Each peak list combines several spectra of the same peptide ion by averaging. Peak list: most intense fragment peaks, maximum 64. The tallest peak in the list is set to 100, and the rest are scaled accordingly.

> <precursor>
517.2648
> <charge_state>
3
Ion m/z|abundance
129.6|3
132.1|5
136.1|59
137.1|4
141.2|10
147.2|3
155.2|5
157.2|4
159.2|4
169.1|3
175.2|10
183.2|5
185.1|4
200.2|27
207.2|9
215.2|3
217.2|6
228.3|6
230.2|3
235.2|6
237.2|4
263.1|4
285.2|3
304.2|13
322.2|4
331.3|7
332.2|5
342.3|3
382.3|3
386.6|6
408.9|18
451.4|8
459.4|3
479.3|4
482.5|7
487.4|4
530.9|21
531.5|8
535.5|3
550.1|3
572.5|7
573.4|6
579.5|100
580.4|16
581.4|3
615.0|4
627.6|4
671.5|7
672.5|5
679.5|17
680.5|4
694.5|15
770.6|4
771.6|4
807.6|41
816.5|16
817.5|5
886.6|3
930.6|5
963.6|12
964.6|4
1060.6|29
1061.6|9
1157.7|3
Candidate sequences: {"GTYAPPFHVELYR": 0.99}
Modifications: none
Elemental formula: C74H104N18O19
Calculated monoisotopic mass: 1548.7725 Da
Share of listed intensity explained: 61%
Annotated peaks:
ion	m/z
y1	175.2
y3	451.4
y4	580.4
y5	679.5
y6	816.5
y6^2+	408.9
y7	963.6
y7^2+	482.5
y8	1060.6
y8^2+	530.9
y9	1157.7
y9^2+	579.5
y10^2+	615.0
b2	159.2
b3	322.2
y1-H2O	157.2
b2-H2O	141.2
b3-H2O	304.2
b6-H2O^2+	285.2
Imm-Y	136.1
y4 iso1	581.4
y5 iso1	680.5
y6 iso1	817.5
y7 iso1	964.6
y8 iso1	1061.6

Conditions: The sample comes from Zea mays. Precursors were fragmented using HCD. Fragments were measured at unit resolution, so match them within 0.5 m/z.